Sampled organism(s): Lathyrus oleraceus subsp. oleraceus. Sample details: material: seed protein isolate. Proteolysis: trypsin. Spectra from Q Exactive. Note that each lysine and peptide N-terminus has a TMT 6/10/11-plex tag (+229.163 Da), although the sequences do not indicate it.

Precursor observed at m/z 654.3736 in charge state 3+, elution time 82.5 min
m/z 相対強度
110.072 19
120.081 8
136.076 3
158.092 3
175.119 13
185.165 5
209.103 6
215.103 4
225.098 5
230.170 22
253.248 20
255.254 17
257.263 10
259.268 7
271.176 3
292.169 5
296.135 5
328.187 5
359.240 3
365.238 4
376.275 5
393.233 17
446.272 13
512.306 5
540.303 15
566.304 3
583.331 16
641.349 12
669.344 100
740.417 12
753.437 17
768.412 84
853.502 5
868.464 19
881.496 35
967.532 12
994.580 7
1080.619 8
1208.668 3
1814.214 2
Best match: YFEVILVDVAHSAIR (99%)
Molecular formula: C89[13C]4H146N21[15N]O24; Monoisotopic mass: 1960.0985 Da; Intensity explained: 88%; Bonds covered: 12 of 14; Protein: Ribosomal protein L15 (KIW84_053305, A0A9D4WQ37); Residues: 156-170; Order not shown by the fragments: V9-A10, A13-I14
Peak assignments: 175.119 = y1, 359.240 = y3, 446.272 = y4, 583.331 = y5, 292.169 = y5++, 753.437 = y7, 868.464 = y8, 967.532 = y9, 1080.619 = y10, 393.233 = b1, 540.303 = b2, 669.344 = b3, 768.412 = b4, 881.496 = b5, 994.580 = b6, 1208.668 = b8, 158.092 = y1-NH3, 271.176 = y2-NH3, 566.304 = y5-NH3, 365.238 = a1, 512.306 = a2, 641.349 = a3, 740.417 = a4, 853.502 = a5, 209.103 = int(AH), 215.103 = int(VD), 225.098 = int(HS), 296.135 = int(AHS), 328.187 = int(LVD), 110.072 = Imm-H, 120.081 = Imm-F, 136.076 = Imm-Y, 230.170 = intact tag